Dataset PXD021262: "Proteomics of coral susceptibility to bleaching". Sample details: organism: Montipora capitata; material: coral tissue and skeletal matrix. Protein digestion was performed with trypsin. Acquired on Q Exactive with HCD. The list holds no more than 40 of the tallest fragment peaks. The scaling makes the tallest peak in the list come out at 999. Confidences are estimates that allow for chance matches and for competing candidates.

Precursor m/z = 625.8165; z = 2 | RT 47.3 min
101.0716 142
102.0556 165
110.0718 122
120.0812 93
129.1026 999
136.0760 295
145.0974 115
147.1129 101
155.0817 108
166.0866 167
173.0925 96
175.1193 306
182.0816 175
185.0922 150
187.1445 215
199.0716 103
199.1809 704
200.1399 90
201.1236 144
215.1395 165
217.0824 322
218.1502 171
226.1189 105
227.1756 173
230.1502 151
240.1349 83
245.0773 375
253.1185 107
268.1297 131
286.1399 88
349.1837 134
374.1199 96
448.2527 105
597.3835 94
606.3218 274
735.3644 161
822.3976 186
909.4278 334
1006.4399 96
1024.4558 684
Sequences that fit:
1. LLDSSESAVSSR, 0.99
Molecular formula: C50H87N15O22
Error: +2.7 ppm
Explained intensity: 40%
Bonds covered: 8 of 11
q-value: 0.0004
Precursor neutral mass: 1249.618 Da
Order not shown by the fragments: S7-A8
Peak annotations:
* 199.1809 = a2
* 1024.4558 = y10
* 909.4278 = y9
* 175.1193 = y1
* 606.3218 = y6
* 822.3976 = y8
* 227.1756 = b2
* 102.0556 = E immonium
* 735.3644 = y7
* 349.1837 = y3
* 448.2527 = y4
* 1006.4399 = y10-H2O